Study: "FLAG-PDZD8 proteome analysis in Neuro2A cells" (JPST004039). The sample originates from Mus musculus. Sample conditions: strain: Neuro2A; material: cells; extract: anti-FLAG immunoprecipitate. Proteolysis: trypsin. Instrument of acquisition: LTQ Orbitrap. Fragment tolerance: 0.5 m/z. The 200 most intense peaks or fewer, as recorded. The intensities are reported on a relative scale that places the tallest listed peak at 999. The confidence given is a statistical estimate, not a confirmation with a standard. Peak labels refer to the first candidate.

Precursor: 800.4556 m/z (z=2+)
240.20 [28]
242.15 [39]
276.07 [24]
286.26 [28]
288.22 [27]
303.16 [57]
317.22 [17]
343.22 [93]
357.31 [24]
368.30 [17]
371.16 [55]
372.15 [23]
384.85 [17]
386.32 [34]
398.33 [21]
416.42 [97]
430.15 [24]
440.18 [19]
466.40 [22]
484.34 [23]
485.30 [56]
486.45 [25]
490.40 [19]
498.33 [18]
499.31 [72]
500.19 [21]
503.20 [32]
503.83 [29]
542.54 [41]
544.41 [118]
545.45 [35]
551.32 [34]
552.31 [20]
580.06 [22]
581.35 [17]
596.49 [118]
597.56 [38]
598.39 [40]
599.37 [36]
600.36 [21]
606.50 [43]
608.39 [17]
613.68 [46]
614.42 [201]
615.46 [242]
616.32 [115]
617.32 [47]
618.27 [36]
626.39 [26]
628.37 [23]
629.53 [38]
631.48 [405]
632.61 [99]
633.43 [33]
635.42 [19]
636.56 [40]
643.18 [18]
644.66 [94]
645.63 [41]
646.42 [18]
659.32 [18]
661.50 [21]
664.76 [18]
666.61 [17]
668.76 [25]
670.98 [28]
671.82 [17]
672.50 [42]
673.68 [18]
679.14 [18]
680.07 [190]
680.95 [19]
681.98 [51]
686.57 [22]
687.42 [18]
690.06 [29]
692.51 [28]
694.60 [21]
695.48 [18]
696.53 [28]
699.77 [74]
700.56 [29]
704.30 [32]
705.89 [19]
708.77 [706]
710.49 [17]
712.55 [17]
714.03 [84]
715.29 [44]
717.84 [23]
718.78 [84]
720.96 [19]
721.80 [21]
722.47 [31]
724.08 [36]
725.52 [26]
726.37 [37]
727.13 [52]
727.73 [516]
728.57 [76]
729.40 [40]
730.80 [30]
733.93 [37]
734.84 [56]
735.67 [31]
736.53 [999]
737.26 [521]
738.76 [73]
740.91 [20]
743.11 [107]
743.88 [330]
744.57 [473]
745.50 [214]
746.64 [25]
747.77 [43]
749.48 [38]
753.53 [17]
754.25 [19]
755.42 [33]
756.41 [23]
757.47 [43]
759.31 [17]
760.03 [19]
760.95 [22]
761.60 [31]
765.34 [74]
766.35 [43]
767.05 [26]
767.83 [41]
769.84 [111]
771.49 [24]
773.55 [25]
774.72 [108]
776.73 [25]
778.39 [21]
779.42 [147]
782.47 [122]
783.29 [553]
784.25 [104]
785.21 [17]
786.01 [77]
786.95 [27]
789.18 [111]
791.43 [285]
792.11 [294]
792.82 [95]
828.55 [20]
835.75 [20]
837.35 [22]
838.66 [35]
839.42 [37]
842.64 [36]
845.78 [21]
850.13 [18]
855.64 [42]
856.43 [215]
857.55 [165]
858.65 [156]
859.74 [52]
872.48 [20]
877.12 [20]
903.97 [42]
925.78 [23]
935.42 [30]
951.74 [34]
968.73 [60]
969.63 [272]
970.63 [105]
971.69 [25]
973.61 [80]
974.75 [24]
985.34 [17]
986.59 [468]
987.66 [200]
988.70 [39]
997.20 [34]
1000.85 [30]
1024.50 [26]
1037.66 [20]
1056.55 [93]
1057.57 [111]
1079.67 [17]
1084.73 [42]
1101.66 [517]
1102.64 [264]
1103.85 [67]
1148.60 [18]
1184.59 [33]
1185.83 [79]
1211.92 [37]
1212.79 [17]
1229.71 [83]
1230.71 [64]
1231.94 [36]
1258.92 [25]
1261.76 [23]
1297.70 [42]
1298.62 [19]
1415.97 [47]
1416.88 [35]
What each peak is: 708.77 (y12++); 1101.66 (y9); 727.73 (b13++); 744.57 (y6); 986.59 (y8); 631.48 (y5); 743.88 (y13++); 791.43 (precursor-H2O++); 969.63 (b9); 1102.64 (y9 iso1); 615.46 (y10++); 856.43 (b8); 745.50 (y6 iso1); 614.42 (b6); 987.66 (y8 iso1); 680.07 (y11++); 544.41 (y4); 596.49 (b6-H2O); 970.63 (b9 iso1); 632.61 (y5 iso1); 416.42 (y3); 1056.55 (b10); 343.22 (a4); 1229.71 (y10); 499.31 (b5); 1230.71 (y10 iso1); 371.16 (b4); 1297.70 (b12); 242.15 (b3); 597.56 (b6-H2O iso1); 726.37 (b7-NH3); 545.45 (y4 iso1); 1184.59 (b11); 286.26 (y2-NH3); 500.19 (b5 iso1); 398.33 (y3-H2O); 1298.62 (b12 iso1)
Peptide candidates:
1) LAGEKDELLSQIRK (firm)
PTMs: none
Chemical formula: C69H122N20O23
Share of listed intensity explained: 44%
Backbone bonds with an ion: 12 of 13
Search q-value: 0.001
From protein: Leucine-rich repeat flightless-interacting protein 2 (Lrrfip2, Q91WK0)
Location: 267-280
Organism: Mus musculus
Stretches of unproven order: E7-L8